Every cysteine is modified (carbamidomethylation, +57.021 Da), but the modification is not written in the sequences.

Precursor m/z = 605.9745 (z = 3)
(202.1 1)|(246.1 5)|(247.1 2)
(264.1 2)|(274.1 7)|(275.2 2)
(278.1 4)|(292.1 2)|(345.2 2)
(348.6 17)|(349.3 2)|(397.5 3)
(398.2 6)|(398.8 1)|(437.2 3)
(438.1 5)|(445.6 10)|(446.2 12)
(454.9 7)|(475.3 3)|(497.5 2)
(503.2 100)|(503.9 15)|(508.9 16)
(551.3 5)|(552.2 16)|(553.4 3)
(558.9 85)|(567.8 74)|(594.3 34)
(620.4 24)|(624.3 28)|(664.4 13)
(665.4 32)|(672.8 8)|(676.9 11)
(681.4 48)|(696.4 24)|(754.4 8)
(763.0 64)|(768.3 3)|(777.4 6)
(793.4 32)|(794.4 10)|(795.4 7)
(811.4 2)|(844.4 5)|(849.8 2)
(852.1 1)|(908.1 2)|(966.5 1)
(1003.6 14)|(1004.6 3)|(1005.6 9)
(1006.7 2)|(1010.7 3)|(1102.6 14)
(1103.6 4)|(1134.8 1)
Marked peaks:
446.2	y3 +TCR[Label:13C(6)15N(4)]
696.4	y5 +HI
348.6	y5^2
398.2	y6^2 +V
1005.6	y8 +PL
503.2	y8^2
567.8	y9^2 +E
624.3	y10^2 +I
681.4	y11^2 +N
763.0	y12^2 +Y
508.9	y12^3
844.4	y13^2 +Y
292.1	b2 +QY
811.4	b6
777.4	y6-H2O
274.1	b2-H2O
437.2	b3-H2O
438.1	b3-NH3
551.3	b4-H2O
664.4	b5-H2O
665.4	b5-NH3
793.4	b6-H2O
1003.6	b8-H2O
1102.6	b9-H2O
620.4	b10-H2O^2
676.9	b11-H2O^2
264.1	a2
552.2	b4-NH3 or b9-H2O^2
558.9	y9-H2O^2 or y4
672.8	y11-H2O^2 or y11-NH3^2
794.4	b6-H2O M+1
1004.6	b8-H2O M+1
1006.7	y8 M+1
Matches:
* QYYNIEPLVHITCR[Label:13C(6)15N(4)], probability 0.99
Modifications: a heavy SILAC label on R14 | Elemental formula: C75[13C]6H124N18[15N]4O23S | Precursor mass error: +0.2 ppm | Explained intensity: 84% | Backbone bonds with an ion: 9 of 13 | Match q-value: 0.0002 | Protein match: 5-methyltetrahydrofolate-homocysteine methyltransferase (metH, A0A0H3KAS5) | Location: 376-389 | Species: Staphylococcus aureus | Observed mass: 1814.902 Da

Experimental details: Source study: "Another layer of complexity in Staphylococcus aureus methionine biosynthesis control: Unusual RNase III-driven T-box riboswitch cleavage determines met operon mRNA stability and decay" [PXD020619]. The sample was obtained from Staphylococcus aureus subsp. aureus str. Newman. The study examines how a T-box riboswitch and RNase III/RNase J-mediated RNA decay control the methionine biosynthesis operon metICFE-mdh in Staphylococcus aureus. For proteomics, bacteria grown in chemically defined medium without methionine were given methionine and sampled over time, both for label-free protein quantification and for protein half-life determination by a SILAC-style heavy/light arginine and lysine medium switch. Experimental condition: strain: Newman; material: cells; medium: chemically defined medium without methionine; treatment: methionine addition after methionine deprivation; dose: 10 mM methionine. The protein sample was treated with trypsin for digestion. MS2 resolution: low (0.5 m/z tolerance).